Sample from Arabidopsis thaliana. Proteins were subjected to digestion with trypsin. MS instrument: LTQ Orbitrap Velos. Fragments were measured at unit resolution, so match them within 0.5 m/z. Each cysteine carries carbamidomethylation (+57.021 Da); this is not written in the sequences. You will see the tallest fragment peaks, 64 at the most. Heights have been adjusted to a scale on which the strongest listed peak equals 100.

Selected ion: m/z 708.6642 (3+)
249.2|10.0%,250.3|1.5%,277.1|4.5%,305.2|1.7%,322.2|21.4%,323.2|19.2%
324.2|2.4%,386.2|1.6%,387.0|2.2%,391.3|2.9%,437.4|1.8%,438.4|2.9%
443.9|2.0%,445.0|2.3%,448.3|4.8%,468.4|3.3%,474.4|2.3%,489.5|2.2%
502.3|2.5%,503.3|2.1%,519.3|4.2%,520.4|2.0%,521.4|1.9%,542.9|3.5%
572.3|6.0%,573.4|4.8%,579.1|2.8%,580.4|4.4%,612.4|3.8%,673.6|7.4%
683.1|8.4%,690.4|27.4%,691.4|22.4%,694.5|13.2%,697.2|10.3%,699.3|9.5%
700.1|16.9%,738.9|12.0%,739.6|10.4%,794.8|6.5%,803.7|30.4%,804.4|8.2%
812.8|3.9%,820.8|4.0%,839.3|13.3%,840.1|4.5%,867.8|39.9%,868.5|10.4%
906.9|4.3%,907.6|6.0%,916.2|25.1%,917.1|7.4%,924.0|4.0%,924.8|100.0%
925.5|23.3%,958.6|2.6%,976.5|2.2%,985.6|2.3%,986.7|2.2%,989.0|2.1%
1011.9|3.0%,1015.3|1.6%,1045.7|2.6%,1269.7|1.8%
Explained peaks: 249.2 is a2; 277.1 is b2; 391.3 is b3; 443.9 is y7^2+; 448.3 is b4; 519.3 is b5; 520.4 is b5 isotope; 542.9 is y9^2+; 572.3 is y4; 738.9 is y12^2+; 803.7 is y13^2+; 839.3 is y14^2+; 867.8 is y15^2+; 924.8 is y16^2+; 985.6 is y8
Putative peptide: [+26.0157]-SYNGAEYNDVVGKEPNWR
Estimated confidence: 0.85
Alternatives: another sequence or form (0.15)
Modified residues: an acetaldehyde adduct on the N-terminus; Bond coverage: 9 of 17; Residues the ladder does not order: S1-Y2, Y7-D9, G12-E14, P15-R18